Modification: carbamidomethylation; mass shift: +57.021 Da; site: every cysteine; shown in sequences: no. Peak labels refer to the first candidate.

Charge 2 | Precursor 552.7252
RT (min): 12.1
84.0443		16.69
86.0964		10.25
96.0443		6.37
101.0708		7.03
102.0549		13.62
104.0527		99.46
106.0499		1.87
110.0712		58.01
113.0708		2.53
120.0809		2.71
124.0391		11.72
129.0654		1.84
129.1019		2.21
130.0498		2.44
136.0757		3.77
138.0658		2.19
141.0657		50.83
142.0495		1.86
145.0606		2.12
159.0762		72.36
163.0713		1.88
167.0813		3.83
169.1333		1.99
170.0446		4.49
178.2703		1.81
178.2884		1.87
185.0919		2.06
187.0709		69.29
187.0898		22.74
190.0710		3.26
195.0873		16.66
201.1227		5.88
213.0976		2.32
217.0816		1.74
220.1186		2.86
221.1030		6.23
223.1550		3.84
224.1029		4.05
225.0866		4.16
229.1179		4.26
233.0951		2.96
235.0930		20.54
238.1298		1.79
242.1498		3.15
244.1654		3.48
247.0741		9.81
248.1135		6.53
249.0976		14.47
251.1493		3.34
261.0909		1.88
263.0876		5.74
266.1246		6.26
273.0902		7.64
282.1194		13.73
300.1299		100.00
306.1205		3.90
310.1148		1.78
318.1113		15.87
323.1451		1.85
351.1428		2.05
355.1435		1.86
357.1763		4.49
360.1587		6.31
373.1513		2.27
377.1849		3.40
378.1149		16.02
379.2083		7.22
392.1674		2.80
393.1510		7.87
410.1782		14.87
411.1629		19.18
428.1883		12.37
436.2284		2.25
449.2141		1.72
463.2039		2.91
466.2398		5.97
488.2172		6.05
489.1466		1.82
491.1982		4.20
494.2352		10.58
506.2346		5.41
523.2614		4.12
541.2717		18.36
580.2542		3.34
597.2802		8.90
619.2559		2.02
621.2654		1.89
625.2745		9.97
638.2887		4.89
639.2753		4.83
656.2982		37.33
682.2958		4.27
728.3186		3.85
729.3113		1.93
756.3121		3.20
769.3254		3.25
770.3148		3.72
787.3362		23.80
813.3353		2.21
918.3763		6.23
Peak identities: {"106.0499": "y1", "163.0713": "y2", "300.1299": "y3", "428.1883": "y4", "541.2717": "y5", "656.2982": "y6", "787.3362": "y7", "918.3763": "y8", "187.0709": "b2", "318.1113": "b3", "145.0606": "y2-18", "282.1194": "y3-18", "410.1782": "y4-18", "411.1629": "y4-17", "523.2614": "y5-18", "638.2887": "y6-18", "639.2753": "y6-17", "769.3254": "y7-18", "770.3148": "y7-17", "491.1982": "b9-18^2+", "159.0762": "a2", "195.0873": "internal HG", "201.1227": "internal DL-28", "229.1179": "internal DL", "233.0951": "internal EM-28", "235.0930": "internal MM-28", "238.1298": "internal QH-28", "242.1498": "internal LQ", "247.0741": "internal MD", "261.0909": "internal EM", "263.0876": "internal MM", "266.1246": "internal QH", "323.1451": "internal QHG", "357.1763": "internal DLQ", "360.1587": "internal MDL", "378.1149": "internal MMD", "379.2083": "internal LQH", "436.2284": "internal LQHG", "488.2172": "internal MDLQ", "494.2352": "internal DLQH", "84.0443": "imm E-18", "86.0964": "imm L/I", "101.0708": "imm Q", "102.0549": "imm E", "104.0527": "imm M", "110.0712": "imm H"}
Sequence: GEMMDLQHGS (confident)
Modifications: none; Calculated mass: 1103.4376 Da; Intensity explained: 74%; Bonds covered: 8 of 9; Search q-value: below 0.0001; Observed mass: 1103.436 Da; Specificity: one end was not made by the enzyme; Order taken from the database: G1-E2

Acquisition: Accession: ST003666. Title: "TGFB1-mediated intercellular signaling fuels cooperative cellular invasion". Origin (species): Homo sapiens. The sample: material: conditioned medium; strain: follower subpopulation. Proteolysis: trypsin. Note that the data were acquired on Thermo Orbitrap Fusion Lumos Tribrid with HCD fragmentation.